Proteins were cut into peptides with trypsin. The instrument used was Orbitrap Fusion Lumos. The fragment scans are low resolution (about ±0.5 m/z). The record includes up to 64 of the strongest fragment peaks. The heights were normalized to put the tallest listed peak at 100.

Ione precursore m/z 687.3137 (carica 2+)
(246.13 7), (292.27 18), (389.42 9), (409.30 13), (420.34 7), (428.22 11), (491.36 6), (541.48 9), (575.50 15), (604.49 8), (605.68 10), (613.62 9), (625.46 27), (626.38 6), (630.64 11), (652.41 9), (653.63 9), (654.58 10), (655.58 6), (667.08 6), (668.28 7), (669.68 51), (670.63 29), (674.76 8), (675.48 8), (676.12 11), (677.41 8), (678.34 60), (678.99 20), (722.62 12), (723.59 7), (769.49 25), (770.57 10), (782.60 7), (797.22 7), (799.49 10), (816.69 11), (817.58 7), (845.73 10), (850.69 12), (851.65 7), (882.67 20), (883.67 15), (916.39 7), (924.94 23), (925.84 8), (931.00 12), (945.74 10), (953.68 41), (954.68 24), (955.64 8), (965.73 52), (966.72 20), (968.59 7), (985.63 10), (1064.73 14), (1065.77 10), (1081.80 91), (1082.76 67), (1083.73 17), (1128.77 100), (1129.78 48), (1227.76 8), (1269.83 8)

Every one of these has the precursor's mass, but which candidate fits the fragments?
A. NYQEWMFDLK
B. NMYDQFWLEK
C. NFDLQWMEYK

Best fit: B

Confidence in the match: secure
Peak annotations: 389.42 y3; 575.50 y4; 722.62 y5; 850.69 y6; 965.73 y7; 1128.77 y8; 630.64 y9(2+); 409.30 b3; 652.41 b5; 799.49 b6; 985.63 b7; 1227.76 b9; 782.60 b6-NH3; 968.59 b7-NH3; 678.34 prec-H2O(2+); 723.59 y5+i; 851.65 y6+i; 966.72 y7+i; 1129.78 y8+i